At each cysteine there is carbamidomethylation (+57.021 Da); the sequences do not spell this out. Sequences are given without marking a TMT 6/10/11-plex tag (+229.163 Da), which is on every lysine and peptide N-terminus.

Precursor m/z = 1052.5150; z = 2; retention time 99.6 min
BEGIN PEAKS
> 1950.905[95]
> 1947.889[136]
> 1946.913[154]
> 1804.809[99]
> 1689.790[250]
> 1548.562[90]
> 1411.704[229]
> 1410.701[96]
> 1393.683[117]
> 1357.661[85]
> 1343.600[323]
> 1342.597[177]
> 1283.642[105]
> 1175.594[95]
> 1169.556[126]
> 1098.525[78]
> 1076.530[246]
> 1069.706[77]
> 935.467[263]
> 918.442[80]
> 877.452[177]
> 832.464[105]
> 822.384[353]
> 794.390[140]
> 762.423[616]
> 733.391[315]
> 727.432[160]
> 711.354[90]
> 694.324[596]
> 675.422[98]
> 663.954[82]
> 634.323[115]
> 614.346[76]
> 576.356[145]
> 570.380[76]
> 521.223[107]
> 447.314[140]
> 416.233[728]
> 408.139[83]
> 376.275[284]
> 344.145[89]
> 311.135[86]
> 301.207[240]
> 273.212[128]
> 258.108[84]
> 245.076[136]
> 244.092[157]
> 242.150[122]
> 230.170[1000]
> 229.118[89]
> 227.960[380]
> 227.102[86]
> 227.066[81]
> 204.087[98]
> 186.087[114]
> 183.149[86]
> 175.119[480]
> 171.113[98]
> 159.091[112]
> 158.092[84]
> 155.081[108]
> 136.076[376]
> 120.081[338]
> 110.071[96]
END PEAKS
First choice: ADYDQLYEDLQQAFR
Posterior probability: 99%
Lower-ranked matches: -
Modifications: only the fixed ones; Mass error: +2.0 ppm; Intensity explained: 58%; Cleavages seen: 9 of 14; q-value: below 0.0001; Protein's organism: Drosophila melanogaster; Residues whose order the peaks leave open: Y3-D4, L10-F14
Assigned peaks:
BEGIN PEAKS
> 1950.905[95] (unassigned)
> 1947.889[136] (unassigned)
> 1946.913[154] (unassigned)
> 1804.809[99] (unassigned)
> 1689.790[250] (unassigned)
> 1548.562[90] (unassigned)
> 1411.704[229] (unassigned)
> 1410.701[96] (y11)
> 1393.683[117] (y11-NH3)
> 1357.661[85] (unassigned)
> 1343.600[323] (unassigned)
> 1342.597[177] (b9)
> 1283.642[105] (unassigned)
> 1175.594[95] (unassigned)
> 1169.556[126] (y9)
> 1098.525[78] (b7)
> 1076.530[246] (unassigned)
> 1069.706[77] (unassigned)
> 935.467[263] (b6)
> 918.442[80] (b6-NH3)
> 877.452[177] (y7)
> 832.464[105] (unassigned)
> 822.384[353] (b5)
> 794.390[140] (a5)
> 762.423[616] (y6)
> 733.391[315] (unassigned)
> 727.432[160] (unassigned)
> 711.354[90] (unassigned)
> 694.324[596] (b4)
> 675.422[98] (unassigned)
> 663.954[82] (unassigned)
> 634.323[115] (unassigned)
> 614.346[76] (unassigned)
> 576.356[145] (unassigned)
> 570.380[76] (unassigned)
> 521.223[107] (int(LYED))
> 447.314[140] (unassigned)
> 416.233[728] (b2)
> 408.139[83] (int(YED))
> 376.275[284] (unassigned)
> 344.145[89] (unassigned)
> 311.135[86] (unassigned)
> 301.207[240] (b1)
> 273.212[128] (a1)
> 258.108[84] (unassigned)
> 245.076[136] (int(ED))
> 244.092[157] (int(DQ))
> 242.150[122] (int(QL))
> 230.170[1000] (cleaved tag)
> 229.118[89] (int(DL))
> 227.960[380] (unassigned)
> 227.102[86] (unassigned)
> 227.066[81] (int(ED-H2O))
> 204.087[98] (unassigned)
> 186.087[114] (unassigned)
> 183.149[86] (unassigned)
> 175.119[480] (y1)
> 171.113[98] (unassigned)
> 159.091[112] (unassigned)
> 158.092[84] (y1-NH3)
> 155.081[108] (unassigned)
> 136.076[376] (imm(Y))
> 120.081[338] (imm(F))
> 110.071[96] (unassigned)
END PEAKS

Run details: The sample derives from Drosophila melanogaster. Sample details: material: embryos; time: 18-24 h after egg laying; extract: anti-HA immunoprecipitation; mixed conditions: BRWD3-HA IP and Oregon-R control IP, 3 replicates each. Enzymatic digestion was performed using trypsin. Which instrument and fragmentation? Orbitrap Fusion and HCD.